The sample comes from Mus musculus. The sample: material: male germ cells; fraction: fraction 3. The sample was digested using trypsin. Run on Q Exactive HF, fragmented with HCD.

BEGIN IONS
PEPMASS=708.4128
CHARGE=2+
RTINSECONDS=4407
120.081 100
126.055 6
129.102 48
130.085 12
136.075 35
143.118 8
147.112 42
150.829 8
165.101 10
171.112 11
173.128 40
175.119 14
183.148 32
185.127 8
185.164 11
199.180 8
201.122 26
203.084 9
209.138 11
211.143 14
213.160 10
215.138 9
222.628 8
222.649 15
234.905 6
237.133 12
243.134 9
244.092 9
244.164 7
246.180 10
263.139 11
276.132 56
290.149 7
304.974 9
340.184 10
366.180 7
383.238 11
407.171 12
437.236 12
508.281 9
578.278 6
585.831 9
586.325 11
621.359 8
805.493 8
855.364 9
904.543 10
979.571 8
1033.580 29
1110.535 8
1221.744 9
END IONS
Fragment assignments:
* 129.102 = y1-H2O
* 130.085 = y1-NH3
* 147.112 = y1
* 246.180 = y2
* 340.184 = internal-PLE
* 383.238 = y3
* 437.236 = b4
* 508.281 = b5
* 585.831 = b11(2+)
* 621.359 = b6
* 805.493 = b8
* 904.543 = b9
* 1033.580 = b10
* 1221.744 = y11
Peptide: PPLEALLAVEHVK, probability 99%
Calculated monoisotopic mass: 1414.8184 Da
Precursor mass error: -5.2 ppm
Share of listed intensity explained: 28%
Backbone bonds with an ion: 9 of 12
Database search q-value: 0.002
Source protein: Bifunctional glutamate/proline--tRNA ligase (Eprs1, Q8CGC7)
Cleavage: one end was not made by the enzyme
Residues whose order the peaks leave open: L3-E4, L7-A8